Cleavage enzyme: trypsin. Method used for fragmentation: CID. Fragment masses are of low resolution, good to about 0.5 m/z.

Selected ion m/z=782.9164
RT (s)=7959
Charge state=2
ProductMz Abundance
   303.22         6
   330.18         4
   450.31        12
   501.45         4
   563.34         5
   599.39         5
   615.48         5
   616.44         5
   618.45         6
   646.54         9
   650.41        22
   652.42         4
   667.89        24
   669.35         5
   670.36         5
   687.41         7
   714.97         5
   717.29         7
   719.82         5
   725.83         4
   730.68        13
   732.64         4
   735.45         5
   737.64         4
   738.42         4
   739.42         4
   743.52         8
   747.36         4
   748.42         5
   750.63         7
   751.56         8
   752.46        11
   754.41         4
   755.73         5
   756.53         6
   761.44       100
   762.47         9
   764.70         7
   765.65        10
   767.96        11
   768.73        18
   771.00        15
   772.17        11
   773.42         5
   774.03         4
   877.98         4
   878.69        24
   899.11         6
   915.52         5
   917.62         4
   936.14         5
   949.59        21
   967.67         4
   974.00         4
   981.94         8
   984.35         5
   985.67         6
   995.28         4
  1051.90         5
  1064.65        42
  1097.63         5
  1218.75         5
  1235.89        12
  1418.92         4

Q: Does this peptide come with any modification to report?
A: Yes. Modification entry: carbamylation on K4.

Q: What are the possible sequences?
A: TEVK[Carbamyl]DAVESIFGVK
Probability correct: 90%

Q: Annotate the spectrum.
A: {"y3": 303.22, "b3": 330.18, "y4": 450.31, "b4": 501.45, "y5": 563.34, "b5-NH3": 599.39, "y11^2": 618.45, "y6": 650.41, "y12^2": 667.89, "b6-H2O": 669.35, "b6-NH3": 670.36, "b6": 687.41, "y13^2": 732.64, "y7-H2O": 761.44, "precursor-H2O^2": 774.03, "y8": 878.69, "b8": 915.52, "y9": 949.59, "y10": 1064.65, "b10-H2O": 1097.63, "y11-NH3": 1218.75, "y11": 1235.89, "b13": 1418.92}

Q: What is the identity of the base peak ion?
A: Ion y7-H2O is the peak at m/z 761.44: the last 7 residues (ESIFGVK), charge 1+ after loss of water.

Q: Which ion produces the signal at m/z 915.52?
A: That's b8 at m/z 915.52, in other words the first 8 residues (TEVKDAVE), charge 1+.

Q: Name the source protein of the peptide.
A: Large ribosomal subunit protein uL23 (rplW, P42924), residues 37 to 50.